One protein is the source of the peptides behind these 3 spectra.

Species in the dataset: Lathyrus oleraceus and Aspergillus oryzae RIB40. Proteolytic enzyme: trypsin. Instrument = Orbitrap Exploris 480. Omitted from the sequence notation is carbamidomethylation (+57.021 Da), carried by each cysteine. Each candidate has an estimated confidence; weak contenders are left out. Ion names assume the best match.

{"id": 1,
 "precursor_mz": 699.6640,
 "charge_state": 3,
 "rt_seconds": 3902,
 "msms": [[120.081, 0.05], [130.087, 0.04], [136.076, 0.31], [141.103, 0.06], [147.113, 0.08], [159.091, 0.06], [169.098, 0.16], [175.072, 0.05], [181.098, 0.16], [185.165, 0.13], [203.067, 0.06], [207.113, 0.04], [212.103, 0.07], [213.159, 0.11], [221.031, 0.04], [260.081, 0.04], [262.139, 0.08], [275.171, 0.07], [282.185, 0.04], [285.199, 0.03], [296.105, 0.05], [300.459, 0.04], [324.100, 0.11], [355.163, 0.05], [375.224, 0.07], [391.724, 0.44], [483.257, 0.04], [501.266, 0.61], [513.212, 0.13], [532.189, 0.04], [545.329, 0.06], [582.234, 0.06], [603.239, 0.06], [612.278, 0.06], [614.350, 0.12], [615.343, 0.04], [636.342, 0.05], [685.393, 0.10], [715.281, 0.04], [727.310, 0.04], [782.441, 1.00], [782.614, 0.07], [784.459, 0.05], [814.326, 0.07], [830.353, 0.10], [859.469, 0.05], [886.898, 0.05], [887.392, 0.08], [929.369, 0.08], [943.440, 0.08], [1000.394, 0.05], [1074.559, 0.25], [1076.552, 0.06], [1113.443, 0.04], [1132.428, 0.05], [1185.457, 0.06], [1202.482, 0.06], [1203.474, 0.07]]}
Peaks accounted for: y8 782.44, y5 501.27, y8^2 391.72, internal PA 169.10, internal PNWD 513.21, y6 614.35, y7 685.39, y1 147.11, b8 929.37, internal PN 212.10, y3 275.17, b7 814.33, b11 1202.48, internal PNWDV 612.28, internal PA-28 141.10, b2 203.07, W immonium 159.09, b5-18 582.23, a2 175.07, internal PEGA 355.16, b6 715.28, internal PNWDVD 727.31, y5-18 483.26, y1-17 130.09
Proposed peptide: DSPNWDVDSDALPAIPEGAK
How sure: very strong
Lower-ranked matches: n/a
Apparently also in the isolation window: YCGGTWQGIIDK, charge 2, m/z 699.33; its peaks: y2 262.14, b2 324.10, y3 375.22, y5 545.33, y7 859.47, y10 1074.56

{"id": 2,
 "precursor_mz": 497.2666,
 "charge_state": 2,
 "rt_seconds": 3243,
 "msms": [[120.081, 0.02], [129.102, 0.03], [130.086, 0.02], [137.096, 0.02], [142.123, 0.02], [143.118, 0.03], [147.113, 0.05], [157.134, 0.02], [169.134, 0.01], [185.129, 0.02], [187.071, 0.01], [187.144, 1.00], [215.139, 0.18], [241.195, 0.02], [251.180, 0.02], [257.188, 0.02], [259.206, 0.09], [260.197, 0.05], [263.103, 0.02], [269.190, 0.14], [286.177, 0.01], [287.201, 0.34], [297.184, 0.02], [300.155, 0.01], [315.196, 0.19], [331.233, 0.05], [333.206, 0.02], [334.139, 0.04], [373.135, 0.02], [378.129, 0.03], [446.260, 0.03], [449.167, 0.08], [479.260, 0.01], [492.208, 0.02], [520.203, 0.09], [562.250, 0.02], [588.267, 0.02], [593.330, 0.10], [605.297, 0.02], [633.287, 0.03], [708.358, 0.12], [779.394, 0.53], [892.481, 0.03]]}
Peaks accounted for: a2 187.14, y7 779.39, b2 215.14, y6 708.36, y5 593.33, internal ADFD 449.17, y3 331.23, y2 260.20, y1 147.11, internal ADF 334.14, y8 892.48, y1-18 129.10, internal DFD 378.13, y4 446.26, F immonium 120.08, internal LA-28 157.13, internal LA 185.13, internal DF 263.10, y1-17 130.09, internal AD 187.07, internal LAD 300.16, b3 286.18
Proposed peptide: TLADFDALK
How sure: very strong
Lower-ranked matches: n/a

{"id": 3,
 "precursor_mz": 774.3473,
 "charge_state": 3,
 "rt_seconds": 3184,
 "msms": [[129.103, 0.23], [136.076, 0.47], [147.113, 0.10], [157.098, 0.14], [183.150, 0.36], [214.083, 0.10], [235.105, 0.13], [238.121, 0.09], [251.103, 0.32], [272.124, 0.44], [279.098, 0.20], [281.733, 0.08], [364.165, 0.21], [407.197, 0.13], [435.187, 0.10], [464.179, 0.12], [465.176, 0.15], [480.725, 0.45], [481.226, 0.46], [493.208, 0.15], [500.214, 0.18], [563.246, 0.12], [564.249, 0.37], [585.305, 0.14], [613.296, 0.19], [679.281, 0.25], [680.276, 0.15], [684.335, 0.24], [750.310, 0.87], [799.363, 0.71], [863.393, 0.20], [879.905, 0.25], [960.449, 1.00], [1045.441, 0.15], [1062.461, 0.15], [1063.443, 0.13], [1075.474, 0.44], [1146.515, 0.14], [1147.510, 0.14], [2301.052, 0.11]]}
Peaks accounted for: y9 960.45, y7 750.31, Y immonium 136.08, y9^2 13C 481.23, y9^2 480.73, b3 272.12, y10 1075.47, y5 564.25, internal DY-28 251.10, y18^2 879.91, y6 679.28, a2 129.10, y3 364.17, y8 863.39, internal DY 279.10, internal PGGSSN 500.21, b11 1062.46, y4 493.21, b2 157.10, y11 13C 1147.51, y11 1146.52, b5 563.25, b4 435.19, y1 147.11
Proposed peptide: GVDYQPGGSSNLADPIADAEGCK
How sure: very strong
Lower-ranked matches: n/a

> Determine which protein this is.
1,3-beta-glucanosyltransferase (AO090701000389, Q2U8L0, Aspergillus oryzae).

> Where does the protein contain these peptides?
GVDYQPGGSSNLADPIADAEGCK (50-72), TLADFDALK (313-321), DSPNWDVDSDALPAIPEGAK (349-368).

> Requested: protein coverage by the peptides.
They account for 52 of the protein's 454 residues (11%).